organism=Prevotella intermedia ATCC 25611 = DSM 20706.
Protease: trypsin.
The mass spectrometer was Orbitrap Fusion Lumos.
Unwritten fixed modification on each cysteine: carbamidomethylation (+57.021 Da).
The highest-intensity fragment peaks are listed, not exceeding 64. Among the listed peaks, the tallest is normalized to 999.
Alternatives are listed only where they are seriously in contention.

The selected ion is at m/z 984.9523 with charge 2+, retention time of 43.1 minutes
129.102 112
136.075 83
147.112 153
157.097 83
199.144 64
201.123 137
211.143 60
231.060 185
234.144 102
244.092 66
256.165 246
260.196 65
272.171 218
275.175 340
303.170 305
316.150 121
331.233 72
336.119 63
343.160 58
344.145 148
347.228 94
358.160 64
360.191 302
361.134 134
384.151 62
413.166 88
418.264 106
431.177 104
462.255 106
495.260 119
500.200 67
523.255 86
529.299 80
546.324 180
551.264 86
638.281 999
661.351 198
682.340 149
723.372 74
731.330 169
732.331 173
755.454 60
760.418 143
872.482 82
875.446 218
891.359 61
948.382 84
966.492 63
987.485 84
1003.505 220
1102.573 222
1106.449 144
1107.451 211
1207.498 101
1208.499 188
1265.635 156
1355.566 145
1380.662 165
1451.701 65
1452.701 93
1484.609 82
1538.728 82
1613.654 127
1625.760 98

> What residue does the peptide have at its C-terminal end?
Lysine, i.e. K.

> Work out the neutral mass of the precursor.
It comes to 1967.890 Da, via (m/z − 1.00728) × 2.

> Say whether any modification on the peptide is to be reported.
Modifications to report: none.

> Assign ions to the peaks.
147.112 y1, 260.196 y2, 331.233 y3, 418.264 y4, 546.324 y5, 661.351 y6, 760.418 y7, 875.446 y8, 1003.505 y9, 1102.573 y10, 1265.635 y11, 1380.662 y12, 1451.701 y13, 1538.728 y14, 1625.760 y15, 231.060 b2, 344.145 b3, 431.177 b4, 129.102 y1-H2O, 529.299 y5-NH3, 413.166 b4-H2O, 500.200 b5-H2O, 316.150 a3, 343.160 int(VQD), 361.134 int(SSAD), 136.075 imm Y, 1452.701 y13 isotope

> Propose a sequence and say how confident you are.
DDISSADYVQDVDQSALK, 99%

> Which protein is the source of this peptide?
Hemin-binding protein (CTM58_03705, A0A2M8TTK8), residues 121 to 138 (not unique: other genes encoding it, 10).